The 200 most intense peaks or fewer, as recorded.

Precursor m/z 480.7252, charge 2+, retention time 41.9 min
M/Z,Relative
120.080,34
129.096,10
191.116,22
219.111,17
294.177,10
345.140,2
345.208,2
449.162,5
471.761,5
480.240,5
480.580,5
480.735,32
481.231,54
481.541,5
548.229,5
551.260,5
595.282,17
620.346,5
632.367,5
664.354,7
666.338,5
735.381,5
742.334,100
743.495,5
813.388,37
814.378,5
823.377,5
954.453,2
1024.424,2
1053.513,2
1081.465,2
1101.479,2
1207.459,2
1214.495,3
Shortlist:
1) FADTMTFK (strong)
Mods: none; Calculated mass: 959.4423 Da; Share of listed intensity explained: 61%; Residues the ladder does not order: D3-T6, F7-K8
Fragment assignments: 294.177 y2+, 742.334 y6+, 813.388 y7+, 219.111 b2+, 548.229 b5-H2O+, 191.116 a2+, 480.735 precursor++, 120.080 immonium F, 814.378 y7+ iso1

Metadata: Enzyme used for proteolysis: trypsin.